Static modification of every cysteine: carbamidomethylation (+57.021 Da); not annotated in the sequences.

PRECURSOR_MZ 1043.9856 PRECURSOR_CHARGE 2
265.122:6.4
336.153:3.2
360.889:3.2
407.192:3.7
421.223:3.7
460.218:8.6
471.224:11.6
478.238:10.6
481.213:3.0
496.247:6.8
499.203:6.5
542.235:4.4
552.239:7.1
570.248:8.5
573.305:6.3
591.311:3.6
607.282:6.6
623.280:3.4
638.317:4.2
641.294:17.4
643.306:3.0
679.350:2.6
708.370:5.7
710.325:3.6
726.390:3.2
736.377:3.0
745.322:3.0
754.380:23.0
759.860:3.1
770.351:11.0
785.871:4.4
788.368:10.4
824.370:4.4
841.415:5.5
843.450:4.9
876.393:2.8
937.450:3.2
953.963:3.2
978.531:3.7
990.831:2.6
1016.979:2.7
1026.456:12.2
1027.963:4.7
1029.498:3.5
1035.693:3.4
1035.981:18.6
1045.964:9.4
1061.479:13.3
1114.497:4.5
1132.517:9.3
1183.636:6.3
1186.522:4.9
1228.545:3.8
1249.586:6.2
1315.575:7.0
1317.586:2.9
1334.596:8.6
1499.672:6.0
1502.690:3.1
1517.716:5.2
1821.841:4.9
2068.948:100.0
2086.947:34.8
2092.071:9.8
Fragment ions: y4 496.247; y6 +YE 788.368; y8 +CL 1061.479; y9 +A 1132.517; y13 1517.716; y15++ +YA 876.393; b2 +YT 265.122; b3 +A 336.153; b5 +YA 570.248; b6 +A 641.294; b7 +L 754.380; b8 +S 841.415; b11 +NAC 1186.522; y3-H2O 421.223; y4-H2O 478.238; y5-H2O 607.282; y6-H2O 770.351; y9-H2O 1114.497; y10-H2O 1228.545; y11-H2O 1315.575; y13-H2O 1499.672; y14-H2O++ 785.871; b4-H2O 481.213; b5-H2O 552.239; b6-H2O 623.280; b7-H2O 736.377; b9-H2O 937.450; a7 726.390; internal TAYA 407.192
Interpretation: YTAYAALSNACLYEGTYR, probability 99%
Chemical formula: C93H135N23O30S; Calculated mass: 2085.9466 Da; Precursor mass error: +4.8 ppm; Intensity explained: 39%; Cleavages seen: 11 of 17; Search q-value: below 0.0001

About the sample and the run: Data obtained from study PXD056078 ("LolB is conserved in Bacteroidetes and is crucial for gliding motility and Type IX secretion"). The sample derives from Flavobacterium johnsoniae. Outer membrane fractions of Flavobacterium johnsoniae wild type and lolA1 or lolB1 deletion strains grown in rich CYE medium were compared by label-free proteomics. The aim was to see which outer membrane proteins and lipoproteins, especially gliding and Type IX secretion components, depend on LolA1 and LolB1. The protein sample was treated with trypsin for digestion. Instrument = timsTOF Pro.